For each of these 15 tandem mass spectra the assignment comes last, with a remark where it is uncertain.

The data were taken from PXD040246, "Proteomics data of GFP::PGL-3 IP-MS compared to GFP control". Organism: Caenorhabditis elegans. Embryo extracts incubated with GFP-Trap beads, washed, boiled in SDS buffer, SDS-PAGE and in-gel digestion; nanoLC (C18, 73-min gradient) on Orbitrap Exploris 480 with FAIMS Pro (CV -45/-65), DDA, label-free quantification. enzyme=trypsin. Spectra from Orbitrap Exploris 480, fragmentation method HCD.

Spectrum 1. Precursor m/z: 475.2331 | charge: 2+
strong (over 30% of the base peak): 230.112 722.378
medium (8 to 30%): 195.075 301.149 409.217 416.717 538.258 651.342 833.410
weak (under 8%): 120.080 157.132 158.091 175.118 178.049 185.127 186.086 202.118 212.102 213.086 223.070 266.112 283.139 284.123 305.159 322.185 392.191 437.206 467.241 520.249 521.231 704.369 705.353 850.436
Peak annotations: 175.118: y1 +R, 158.091: y1-NH3
Interpretation: AAC[Carbamidomethyl]EMVIR, probability 60%

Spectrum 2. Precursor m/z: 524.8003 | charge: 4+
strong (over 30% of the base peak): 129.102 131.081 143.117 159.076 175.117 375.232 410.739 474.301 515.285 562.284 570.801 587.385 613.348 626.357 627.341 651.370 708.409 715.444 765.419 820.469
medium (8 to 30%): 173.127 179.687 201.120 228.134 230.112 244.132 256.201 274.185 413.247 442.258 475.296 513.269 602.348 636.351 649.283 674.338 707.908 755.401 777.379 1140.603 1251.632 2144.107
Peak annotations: 175.117: y1 +R, 375.232: y3 +SL, 474.301: y4 +V, 587.385: y5 +L, 715.444: y6 +Q, 513.269: b4, 626.357: b5 +L, 442.258: b7^2 +KE, 1140.603: b9 +EQ, 570.801: b9^2, 627.341: b10^2 +I, 755.401: b12^2 +QQ, 413.247: y7-H2O^2, 562.284: b9-NH3^2, 173.127: SL-CO internal, 201.120: SL internal
Interpretation: LRDQLKEEQIQQLVSLR, probability 99%
Mods: none; Molecular formula: C90H158N28O29; Explained intensity: 46%; Taxon: Caenorhabditis elegans; Order taken from the database: L1-Q4, K6-E7, E8-Q9, S15-L16

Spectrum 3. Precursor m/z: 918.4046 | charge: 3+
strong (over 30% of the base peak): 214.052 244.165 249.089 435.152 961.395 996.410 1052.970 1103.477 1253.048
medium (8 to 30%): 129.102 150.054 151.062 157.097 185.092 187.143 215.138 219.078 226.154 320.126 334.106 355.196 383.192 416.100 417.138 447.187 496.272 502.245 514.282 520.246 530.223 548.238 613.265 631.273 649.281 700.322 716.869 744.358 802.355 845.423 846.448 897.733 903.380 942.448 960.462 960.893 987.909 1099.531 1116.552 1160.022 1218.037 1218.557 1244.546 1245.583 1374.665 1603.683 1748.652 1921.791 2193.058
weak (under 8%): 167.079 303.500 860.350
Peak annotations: 244.165: y2 +PK, 502.245: y4 +EE, 845.423: y7 +TNK, 960.462: y8 +D, 1116.552: y10 +GV, 1245.583: y11 +E, 1603.683: y14 +NDE, 802.355: y14^2, 903.380: y16^2 +SD, 960.893: y17^2 +D, 996.410: y18^2 +A, 1052.970: y19^2 +I, 1103.477: y20^2 +T, 1160.022: y21^2 +L, 1253.048: y23^2 +AD, 249.089: b2 +TM[Oxidation], 320.126: b3 +A, 435.152: b4 +D, 548.238: b5 +L, 649.281: b6 +T, 129.102: y1-H2O, 226.154: y2-H2O, 355.196: y3-H2O, 942.448: y8-H2O, 1099.531: y10-NH3, 987.909: y18-NH3^2, 1244.546: y23-NH3^2, 185.092: b2-CH4SO, 417.138: b4-H2O, 530.223: b5-H2O, 631.273: b6-H2O, 744.358: b7-H2O, 157.097: GV internal, 187.143: LT-CO internal, 215.138: LT internal, 219.078: M[Oxidation]A internal, 334.106: M[Oxidation]AD internal, 447.187: M[Oxidation]ADL internal, 961.395: y17^2 M+1
Interpretation: TM[Oxidation]ADLTIADSDNDEEGVDTNKEEPK, probability 99%
Mods: oxidation on M2; Molecular formula: C110H177N29O51S; Explained intensity: 75%; Taxon: Caenorhabditis elegans; Order taken from the database: T1-M2, S10-D11, N12-E14, G16-V17, T19-K21, P24-K25

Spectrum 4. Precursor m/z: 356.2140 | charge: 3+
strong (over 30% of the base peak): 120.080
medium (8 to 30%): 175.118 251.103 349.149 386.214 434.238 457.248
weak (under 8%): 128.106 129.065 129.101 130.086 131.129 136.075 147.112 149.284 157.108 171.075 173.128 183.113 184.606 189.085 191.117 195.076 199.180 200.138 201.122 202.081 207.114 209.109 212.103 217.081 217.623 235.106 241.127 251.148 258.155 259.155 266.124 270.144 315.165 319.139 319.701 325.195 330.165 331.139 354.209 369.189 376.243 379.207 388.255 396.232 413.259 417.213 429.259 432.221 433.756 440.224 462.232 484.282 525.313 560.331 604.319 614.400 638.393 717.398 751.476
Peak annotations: 147.112: y1 +K, 388.255: y3 +QL, 525.313: y4 +H, 638.393: y5 +I, 319.701: y5^2, 751.476: y6 +I, 376.243: y6^2, 433.756: y7^2 +D, 484.282: y8^2 +T, 201.122: b2 +VT, 129.101: y1-H2O, 130.086: y1-NH3, 183.113: b2-H2O, 173.128: a2
Interpretation: VTDIIHQLK, probability 90%
Mods: none; Molecular formula: C48H83N13O14; Explained intensity: 14%; Taxon: Caenorhabditis elegans; Order taken from the database: Q7-L8

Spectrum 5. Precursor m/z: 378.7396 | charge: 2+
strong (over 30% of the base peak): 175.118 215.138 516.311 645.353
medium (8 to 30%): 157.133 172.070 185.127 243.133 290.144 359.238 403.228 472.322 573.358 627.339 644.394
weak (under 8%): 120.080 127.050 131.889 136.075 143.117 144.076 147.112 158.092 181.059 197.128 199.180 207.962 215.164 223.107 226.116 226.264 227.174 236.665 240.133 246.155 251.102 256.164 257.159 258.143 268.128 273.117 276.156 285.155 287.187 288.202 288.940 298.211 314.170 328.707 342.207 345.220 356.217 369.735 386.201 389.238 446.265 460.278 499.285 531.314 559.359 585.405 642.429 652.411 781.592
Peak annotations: 175.118: y1 +R, 288.202: y2 +I, 359.238: y3 +A, 472.322: y4 +I, 236.665: y4^2, 585.405: y5 +L, 642.429: y6 +G, 172.070: b2 +NG, 285.155: b3 +L, 158.092: y1-NH3, 268.128: b3-NH3, 144.076: a2, 257.159: a3, 369.735: precursor-H2O^2, 298.211: LIA internal
Interpretation: NGLIAIR, probability 99%
Mods: none; Molecular formula: C33H61N11O9; Explained intensity: 22%; Taxon: Caenorhabditis elegans; Order taken from the database: none

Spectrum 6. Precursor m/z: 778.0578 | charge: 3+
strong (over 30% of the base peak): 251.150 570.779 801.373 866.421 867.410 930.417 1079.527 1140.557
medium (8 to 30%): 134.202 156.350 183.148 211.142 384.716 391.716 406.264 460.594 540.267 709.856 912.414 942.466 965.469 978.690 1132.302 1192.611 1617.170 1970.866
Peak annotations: 801.373: y7, 930.417: y8 +E, 1140.557: y10 +PI, 570.779: y10^2, 251.150: b2 +LH, 866.421: b9, 965.469: b10 +V, 1079.527: b11 +N, 540.267: b11^2, 1192.611: b12 +L, 912.414: y8-H2O, 183.148: LP-CO internal, 211.142: LP internal
Interpretation: LHPAGFADGVNLPIEYSDAFAK, probability 90%
Mods: none; Molecular formula: C108H158N26O32; Explained intensity: 65%; Taxon: Caenorhabditis elegans; Order taken from the database: L1-H2, P3-G9, P13-I14, Y16-K22

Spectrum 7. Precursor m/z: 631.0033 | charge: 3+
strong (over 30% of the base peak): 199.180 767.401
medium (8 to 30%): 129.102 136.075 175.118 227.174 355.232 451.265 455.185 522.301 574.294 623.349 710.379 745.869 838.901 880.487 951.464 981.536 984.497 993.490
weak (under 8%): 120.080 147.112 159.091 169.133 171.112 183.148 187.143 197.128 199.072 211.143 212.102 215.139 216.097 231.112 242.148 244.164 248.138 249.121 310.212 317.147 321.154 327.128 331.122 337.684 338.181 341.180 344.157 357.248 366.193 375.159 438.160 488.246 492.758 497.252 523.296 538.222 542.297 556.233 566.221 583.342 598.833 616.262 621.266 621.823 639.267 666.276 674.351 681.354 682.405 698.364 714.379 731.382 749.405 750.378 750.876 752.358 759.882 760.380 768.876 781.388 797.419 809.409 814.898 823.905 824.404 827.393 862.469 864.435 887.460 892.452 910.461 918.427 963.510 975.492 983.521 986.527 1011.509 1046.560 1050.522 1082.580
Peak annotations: 175.118: y1 +R, 338.181: y2 +Y, 451.265: y3 +I, 522.301: y4 +A, 623.349: y5 +T, 710.379: y6 +S, 767.401: y7 +G, 880.487: y8 +L, 981.536: y9 +T, 1082.580: y10 +T, 768.876: y14^2, 227.174: b2 +II, 355.232: b3 +Q, 681.354: b6 +PND, 809.409: b7 +Q, 910.461: b8 +T, 1011.509: b9 +T, 321.154: y2-NH3, 750.378: y7-NH3, 862.469: y8-H2O, 759.882: y14-H2O^2, 823.905: y15-H2O^2, 824.404: y15-NH3^2, 892.452: b8-H2O, 993.490: b9-H2O, 199.180: a2, 171.112: LG internal, 187.143: TL-CO internal, 197.128: TL-H2O internal, 212.102: PN internal, 215.139: TL internal, 242.148: IQ internal, 317.147: GSTA internal, 327.128: PND internal, 455.185: QPND internal, 556.233: PNDQT internal, 136.075: imm. Y, 760.380: y14-H2O^2 M+1
Interpretation: IIQPNDQTTLGSTAIYR, probability 99%
Mods: none; Molecular formula: C82H135N23O28; Explained intensity: 58%; Taxon: Caenorhabditis elegans; Order taken from the database: P4-D6

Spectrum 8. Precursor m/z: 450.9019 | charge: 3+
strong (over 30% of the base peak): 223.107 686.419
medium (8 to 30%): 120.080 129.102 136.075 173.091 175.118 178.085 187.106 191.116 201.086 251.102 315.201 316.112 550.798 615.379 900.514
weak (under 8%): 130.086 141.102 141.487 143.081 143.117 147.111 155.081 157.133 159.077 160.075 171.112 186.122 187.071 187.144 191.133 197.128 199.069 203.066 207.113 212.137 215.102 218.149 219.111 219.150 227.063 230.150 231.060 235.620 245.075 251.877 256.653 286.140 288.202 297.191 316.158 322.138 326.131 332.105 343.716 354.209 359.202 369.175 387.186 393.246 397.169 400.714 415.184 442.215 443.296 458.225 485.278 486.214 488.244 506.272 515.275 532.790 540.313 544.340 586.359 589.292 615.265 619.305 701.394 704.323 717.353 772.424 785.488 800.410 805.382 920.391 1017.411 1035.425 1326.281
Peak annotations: 147.111: y1 +K, 218.149: y2 +A, 315.201: y3 +P, 443.296: y4 +K, 544.340: y5 +T, 615.379: y6 +A, 686.419: y7 +A, 343.716: y7^2, 785.488: y8 +V, 393.246: y8^2, 900.514: y9 +D, 515.275: y10^2 +E, 550.798: y11^2 +A, 251.102: b2 +SY, 322.138: b3 +A, 129.102: y1-H2O, 130.086: y1-NH3, 297.191: y3-H2O, 506.272: y10-H2O^2, 223.107: a2, 143.081: AA internal, 143.117: VA-CO internal, 155.081: AT-H2O internal, 171.112: VA internal, 173.091: AT internal, 187.106: DV-CO internal, 201.086: AE internal, 212.137: TK-H2O internal, 215.102: DV internal, 230.150: TK internal, 245.075: ED internal, 286.140: DVA internal, 316.112: AED internal, 415.184: AEDV internal, 136.075: imm. Y
Interpretation: SYAEDVAATKPAK, probability 99%
Mods: none; Molecular formula: C59H95N15O21; Explained intensity: 70%; Taxon: Caenorhabditis elegans; Order taken from the database: S1-Y2

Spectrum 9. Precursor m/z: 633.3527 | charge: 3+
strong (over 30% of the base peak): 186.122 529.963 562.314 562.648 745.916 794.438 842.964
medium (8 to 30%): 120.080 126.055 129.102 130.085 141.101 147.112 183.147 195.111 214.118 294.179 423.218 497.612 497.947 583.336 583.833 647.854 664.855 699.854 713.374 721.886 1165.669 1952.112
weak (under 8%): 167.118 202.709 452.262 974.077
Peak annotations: 147.112: y1 +K, 1165.669: y11, 583.336: y11^2, 647.854: y12^2 +E, 745.916: y14^2 +PV, 794.438: y15^2 +P, 529.963: y15^3, 842.964: y16^2 +P, 562.314: y16^3, 214.118: b2 +NV, 129.102: y1-H2O, 130.085: y1-NH3, 186.122: a2, 294.179: VPP internal, 562.648: y16^3 M+1
Interpretation: NVPPPVEPPRAPQSTAIK, probability 90%
Mods: none; Molecular formula: C85H140N24O25; Explained intensity: 76%; Taxon: Caenorhabditis elegans; Order taken from the database: N1-V2, P5-V6, P8-I17

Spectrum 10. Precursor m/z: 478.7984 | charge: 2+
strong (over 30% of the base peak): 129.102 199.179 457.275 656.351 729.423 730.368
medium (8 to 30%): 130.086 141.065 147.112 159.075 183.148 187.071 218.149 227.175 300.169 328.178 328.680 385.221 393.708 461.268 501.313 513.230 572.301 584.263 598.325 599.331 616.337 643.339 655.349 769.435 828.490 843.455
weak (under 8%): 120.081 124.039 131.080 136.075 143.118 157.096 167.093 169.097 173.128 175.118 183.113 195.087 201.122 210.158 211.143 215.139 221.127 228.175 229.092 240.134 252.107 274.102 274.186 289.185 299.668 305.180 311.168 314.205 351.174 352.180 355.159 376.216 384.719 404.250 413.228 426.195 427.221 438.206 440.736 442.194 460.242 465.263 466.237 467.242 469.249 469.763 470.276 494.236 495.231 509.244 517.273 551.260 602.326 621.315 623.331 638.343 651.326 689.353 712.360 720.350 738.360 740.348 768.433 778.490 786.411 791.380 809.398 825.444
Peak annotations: 175.118: y1 +R, 274.186: y2 +V, 501.313: y4 +NL, 616.337: y5 +D, 729.423: y6 +I, 828.490: y7 +V, 598.325: y5-H2O, 299.668: y5-H2O^2, 210.158: b2-H2O, 211.143: b2-NH3
Interpretation: KVIDNLVR, probability 90%
Mods: none; Molecular formula: C42H77N13O12; Explained intensity: 12%; Taxon: Caenorhabditis elegans; Order taken from the database: N5-L6

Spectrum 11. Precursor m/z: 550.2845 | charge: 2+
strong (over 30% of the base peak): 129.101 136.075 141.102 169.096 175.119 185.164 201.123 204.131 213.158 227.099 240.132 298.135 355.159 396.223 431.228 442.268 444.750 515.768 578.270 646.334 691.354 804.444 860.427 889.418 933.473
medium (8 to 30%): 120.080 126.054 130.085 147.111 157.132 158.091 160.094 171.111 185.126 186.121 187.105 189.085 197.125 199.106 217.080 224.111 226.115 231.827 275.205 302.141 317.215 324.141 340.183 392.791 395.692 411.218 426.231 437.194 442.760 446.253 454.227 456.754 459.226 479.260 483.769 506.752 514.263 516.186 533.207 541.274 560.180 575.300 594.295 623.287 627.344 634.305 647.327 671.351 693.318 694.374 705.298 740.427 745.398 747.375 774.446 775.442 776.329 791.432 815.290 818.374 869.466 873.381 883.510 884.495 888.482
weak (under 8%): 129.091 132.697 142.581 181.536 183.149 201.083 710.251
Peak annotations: 147.111: y1 +K, 204.131: y2 +G, 317.215: y3 +L, 446.253: y4 +E, 575.300: y5 +E, 646.334: y6 +A, 745.398: y7 +V, 860.427: y8 +D, 240.132: b2 +[Gln->pyro-Glu]-QK, 355.159: b3 +D, 454.227: b4 +V, 129.101: y1-H2O, 130.085: y1-NH3, 186.121: y2-H2O, 187.105: y2-NH3, 437.194: b4-NH3, 426.231: a4, 541.274: precursor-H2O^2
Interpretation: [Gln->pyro-Glu]-QKDVAEELGK, probability 99%
Mods: cyclisation to pyroglutamate on the N-terminus; Molecular formula: C47H78N12O18; Explained intensity: 23%; Taxon: Caenorhabditis elegans; Order taken from the database: Q1-K2

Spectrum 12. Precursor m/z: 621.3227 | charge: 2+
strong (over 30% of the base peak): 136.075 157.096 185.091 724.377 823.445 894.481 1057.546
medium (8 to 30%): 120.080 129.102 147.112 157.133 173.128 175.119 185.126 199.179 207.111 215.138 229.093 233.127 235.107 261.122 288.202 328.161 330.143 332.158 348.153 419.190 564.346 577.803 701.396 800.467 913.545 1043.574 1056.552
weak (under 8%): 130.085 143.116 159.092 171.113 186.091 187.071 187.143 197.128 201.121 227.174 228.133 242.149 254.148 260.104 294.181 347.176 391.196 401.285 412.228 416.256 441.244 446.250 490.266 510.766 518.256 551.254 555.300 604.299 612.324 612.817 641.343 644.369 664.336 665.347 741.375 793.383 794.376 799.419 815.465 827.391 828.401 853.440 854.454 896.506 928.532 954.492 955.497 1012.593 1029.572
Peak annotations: 175.119: y1 +R, 288.202: y2 +I, 401.285: y3 +L, 564.346: y4 +Y, 724.377: y5 +C[Carbamidomethyl], 823.445: y6 +V, 412.228: y6^2, 894.481: y7 +A, 1057.546: y8 +Y, 577.803: y9^2 +P, 185.091: b2 +SP, 348.153: b3 +Y, 419.190: b4 +A, 518.256: b5 +V, 330.143: b3-H2O, 157.096: a2, 391.196: a4, 490.266: a5, 143.116: AV-CO internal, 171.113: AV internal, 199.179: LI-CO internal, 207.111: YA-CO internal, 227.174: LI internal, 233.127: PY-CO internal, 235.107: YA internal, 260.104: VC[Carbamidomethyl] internal, 261.122: PY internal, 332.158: PYA internal, 136.075: imm. Y
Interpretation: SPYAVC[Carbamidomethyl]YLIR, probability 99%
Mods: carbamidomethylation on C6; Molecular formula: C57H88N14O15S; Explained intensity: 66%; Taxon: Caenorhabditis elegans; Order taken from the database: none

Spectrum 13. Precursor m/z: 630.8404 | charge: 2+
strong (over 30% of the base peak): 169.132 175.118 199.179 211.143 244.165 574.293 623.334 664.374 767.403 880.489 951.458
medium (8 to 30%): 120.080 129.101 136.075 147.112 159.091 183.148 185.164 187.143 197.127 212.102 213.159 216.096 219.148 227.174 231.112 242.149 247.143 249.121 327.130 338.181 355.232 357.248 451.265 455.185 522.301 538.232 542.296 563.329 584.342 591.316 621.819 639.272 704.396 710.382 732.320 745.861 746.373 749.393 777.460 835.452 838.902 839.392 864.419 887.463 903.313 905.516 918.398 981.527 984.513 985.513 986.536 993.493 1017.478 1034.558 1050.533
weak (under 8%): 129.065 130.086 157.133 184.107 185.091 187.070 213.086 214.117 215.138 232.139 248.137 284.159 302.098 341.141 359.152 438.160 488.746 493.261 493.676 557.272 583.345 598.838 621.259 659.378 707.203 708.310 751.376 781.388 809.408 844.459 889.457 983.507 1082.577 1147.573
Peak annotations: 147.112: y1 +K, 244.165: y2 +P, 591.316: y5 +TM[Oxidation]V, 704.396: y6 +L, 864.419: y7 +C[Carbamidomethyl], 951.458: y8 +S, 1050.533: y9 +V, 1147.573: y10 +P, 574.293: y10^2, 211.143: b2 +LP, 557.272: b5 +VSC[Carbamidomethyl], 129.101: y1-H2O, 130.086: y1-NH3, 887.463: y8-CH4SO, 542.296: y10-CH4SO^2, 183.148: a2, 598.838: precursor-CH4SO^2
Interpretation: LPVSC[Carbamidomethyl]LTM[Oxidation]VPK, probability 99%
Mods: carbamidomethylation on C5 and oxidation on M8; Molecular formula: C55H97N13O16S2; Explained intensity: 21%; Taxon: Caenorhabditis elegans; Order taken from the database: T7-V9

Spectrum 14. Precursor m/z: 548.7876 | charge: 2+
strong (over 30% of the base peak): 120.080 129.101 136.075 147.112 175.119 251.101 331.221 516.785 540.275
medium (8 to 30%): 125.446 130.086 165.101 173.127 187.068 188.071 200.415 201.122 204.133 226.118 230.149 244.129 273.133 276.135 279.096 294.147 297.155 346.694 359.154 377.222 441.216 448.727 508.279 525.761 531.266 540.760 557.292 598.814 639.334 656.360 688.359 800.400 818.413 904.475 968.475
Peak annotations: 147.112: y1 +K, 294.147: y2 +M[Oxidation], 441.216: y3 +F, 540.275: y4 +V, 968.475: y8, 244.129: b2 +KD, 359.154: b3 +D, 557.292: b5 +VV, 656.360: b6 +V, 129.101: y1-H2O, 130.086: y1-NH3, 230.149: y2-CH4SO, 276.135: y2-H2O, 904.475: y8-CH4SO, 226.118: b2-H2O, 639.334: b6-NH3, 516.785: precursor-CH4SO^2, 120.080: imm. F
Interpretation: KDDVVVFM[Oxidation]K, probability 99%
Mods: oxidation on M8; Molecular formula: C49H81N11O15S; Explained intensity: 51%; Taxon: Caenorhabditis elegans; Order taken from the database: none

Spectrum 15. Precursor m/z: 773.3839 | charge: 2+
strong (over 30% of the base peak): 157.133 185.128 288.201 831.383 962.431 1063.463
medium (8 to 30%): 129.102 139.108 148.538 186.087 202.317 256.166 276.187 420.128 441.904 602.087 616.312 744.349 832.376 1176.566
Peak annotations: 288.201: y2 +LR, 744.349: y6, 831.383: y7 +S, 962.431: y8 +M, 1063.463: y9 +T, 1176.566: y10 +L, 185.128: b2 +AL, 256.166: b3 +A, 157.133: a2, 186.087: AN internal
Interpretation: ALANLTMSPDEDLR, probability 99%
Mods: none; Molecular formula: C64H108N18O24S; Explained intensity: 74%; Taxon: Caenorhabditis elegans; Order taken from the database: A1-L2, P9-D12, L13-R14